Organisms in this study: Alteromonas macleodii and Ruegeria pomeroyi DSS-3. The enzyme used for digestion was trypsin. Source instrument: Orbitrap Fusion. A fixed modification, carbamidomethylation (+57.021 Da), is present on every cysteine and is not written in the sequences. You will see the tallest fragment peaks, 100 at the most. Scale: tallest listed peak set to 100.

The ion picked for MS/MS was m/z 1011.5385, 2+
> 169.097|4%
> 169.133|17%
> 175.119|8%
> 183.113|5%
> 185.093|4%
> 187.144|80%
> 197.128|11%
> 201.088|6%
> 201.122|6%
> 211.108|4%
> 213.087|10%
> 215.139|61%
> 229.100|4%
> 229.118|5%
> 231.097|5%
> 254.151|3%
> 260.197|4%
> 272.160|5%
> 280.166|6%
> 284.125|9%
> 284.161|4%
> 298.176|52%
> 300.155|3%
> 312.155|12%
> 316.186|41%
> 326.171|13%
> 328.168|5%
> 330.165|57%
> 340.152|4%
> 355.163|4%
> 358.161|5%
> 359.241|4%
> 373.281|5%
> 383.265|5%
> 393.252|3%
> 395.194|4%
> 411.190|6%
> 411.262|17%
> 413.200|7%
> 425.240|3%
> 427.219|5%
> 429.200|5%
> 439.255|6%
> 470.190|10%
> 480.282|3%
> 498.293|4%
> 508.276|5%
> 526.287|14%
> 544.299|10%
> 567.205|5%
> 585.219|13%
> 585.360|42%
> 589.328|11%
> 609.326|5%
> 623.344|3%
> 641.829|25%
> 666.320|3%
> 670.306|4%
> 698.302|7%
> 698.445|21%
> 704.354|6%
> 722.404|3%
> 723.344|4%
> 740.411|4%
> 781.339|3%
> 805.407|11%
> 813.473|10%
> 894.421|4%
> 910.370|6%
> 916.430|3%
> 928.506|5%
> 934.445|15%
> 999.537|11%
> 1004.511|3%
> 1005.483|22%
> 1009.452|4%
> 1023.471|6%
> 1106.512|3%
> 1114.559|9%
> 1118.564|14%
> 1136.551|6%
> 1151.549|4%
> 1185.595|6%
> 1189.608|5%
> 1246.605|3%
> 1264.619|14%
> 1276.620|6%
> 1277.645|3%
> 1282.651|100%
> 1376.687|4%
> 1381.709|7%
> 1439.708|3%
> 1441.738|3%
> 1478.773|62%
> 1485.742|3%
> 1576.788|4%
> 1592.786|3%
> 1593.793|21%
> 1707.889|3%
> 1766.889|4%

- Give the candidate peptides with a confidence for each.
  1. TITIDPVPADADDLPDLLK | 99%

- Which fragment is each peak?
    169.10 internal PA
  185.09 internal DP-CO
  187.14 a2
  197.13 b2-H2O
  213.09 internal DP
  215.14 b2
  260.20 y2
  284.13 internal PAD
  298.18 b3-H2O
  312.16 internal DPV
  316.19 b3
  326.17 internal IDP
  330.17 internal TID
  355.16 internal PADA
  373.28 y3
  411.26 b4-H2O
  425.24 internal IDPV
  427.22 internal TIDP
  439.26 internal LPDL
  470.19 internal PADAD
  526.29 b5-H2O
  544.30 b5
  585.22 internal PADADD
  585.36 y5
  623.34 b6-H2O
  641.83 y12^2
  698.45 y6
  722.40 b7-H2O
  740.41 b7
  813.47 y7
  928.51 y8
  999.54 y9
  1114.56 y10
  1185.60 y11
  1282.65 y12
  1381.71 y13
  1478.77 y14
  1576.79 y15-NH3
  1593.79 y15
Likely interfering peptide: EVEAIGTNAHELPMVYSALAETDTELAR/3 at m/z 1010.83, with y1 175.12, b2 229.12, b3 358.16, y3 359.24, b4 429.20, y5 589.33, y6 704.35, y7 805.41, y8 934.45, y9 1005.48, y10 1118.56, y11 1189.61, b12 1264.62, y13 1439.71